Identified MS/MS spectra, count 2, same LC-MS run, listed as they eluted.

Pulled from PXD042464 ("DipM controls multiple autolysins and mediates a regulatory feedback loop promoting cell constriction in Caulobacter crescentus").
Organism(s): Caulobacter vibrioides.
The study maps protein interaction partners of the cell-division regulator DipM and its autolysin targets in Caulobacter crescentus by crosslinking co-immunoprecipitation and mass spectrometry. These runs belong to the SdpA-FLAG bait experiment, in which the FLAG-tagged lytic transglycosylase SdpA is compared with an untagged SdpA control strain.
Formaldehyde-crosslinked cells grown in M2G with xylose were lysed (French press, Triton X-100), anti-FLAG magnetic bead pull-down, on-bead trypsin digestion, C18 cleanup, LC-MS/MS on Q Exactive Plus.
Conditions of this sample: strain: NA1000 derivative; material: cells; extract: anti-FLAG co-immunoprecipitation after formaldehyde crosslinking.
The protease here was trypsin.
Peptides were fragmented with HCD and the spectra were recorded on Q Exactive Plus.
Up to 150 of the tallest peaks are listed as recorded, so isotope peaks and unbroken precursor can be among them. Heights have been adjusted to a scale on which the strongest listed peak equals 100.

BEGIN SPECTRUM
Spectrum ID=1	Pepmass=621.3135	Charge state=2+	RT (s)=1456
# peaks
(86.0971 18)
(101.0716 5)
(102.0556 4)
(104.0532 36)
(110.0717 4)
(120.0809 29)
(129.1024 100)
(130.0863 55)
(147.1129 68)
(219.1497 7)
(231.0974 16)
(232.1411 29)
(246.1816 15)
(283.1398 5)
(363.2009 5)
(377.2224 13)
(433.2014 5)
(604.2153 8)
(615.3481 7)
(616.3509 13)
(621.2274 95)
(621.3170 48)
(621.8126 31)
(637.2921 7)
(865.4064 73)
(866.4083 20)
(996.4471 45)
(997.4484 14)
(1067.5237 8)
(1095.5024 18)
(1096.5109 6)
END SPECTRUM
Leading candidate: TTRYDIDMVK (prob. 90%)
Molecular formula: C53H88N14O18S; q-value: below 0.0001; Observed mass: 1240.612 Da
Fragment matches: 147.11 y1 | 246.18 y2 | 377.22 y3 | 637.29 b5 | 865.41 b7 | 996.45 b8 | 129.10 y1-H2O | 130.09 y1-NH3 | 621.32 precursor²⁺ | 86.10 imm. L/I | 104.05 imm. M | 866.41 b7 13C | 997.45 b8 13C

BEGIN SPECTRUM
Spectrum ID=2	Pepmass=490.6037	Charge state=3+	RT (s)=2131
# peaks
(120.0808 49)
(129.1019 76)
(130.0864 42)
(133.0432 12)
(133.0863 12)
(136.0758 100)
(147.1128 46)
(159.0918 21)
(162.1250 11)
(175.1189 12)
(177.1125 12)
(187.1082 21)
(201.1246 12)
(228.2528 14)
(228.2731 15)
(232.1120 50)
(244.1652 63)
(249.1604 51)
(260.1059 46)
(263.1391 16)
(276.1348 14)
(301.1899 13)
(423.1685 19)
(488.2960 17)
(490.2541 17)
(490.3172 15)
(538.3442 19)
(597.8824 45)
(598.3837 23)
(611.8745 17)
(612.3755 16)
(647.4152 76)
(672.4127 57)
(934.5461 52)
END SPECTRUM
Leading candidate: LYC(cam)VYVAIGQKR (prob. 90%)
Molecular formula: C67H108N18O17S; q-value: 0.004; Observed mass: 1468.789 Da
Fragment matches: 175.12 y1 | 488.30 y4 | 301.19 y5²⁺ | 672.41 y6 | 934.55 y8 | 249.16 a2 | 423.17 internal YC(cam)V | 133.04 imm. C(cam) | 136.08 imm. Y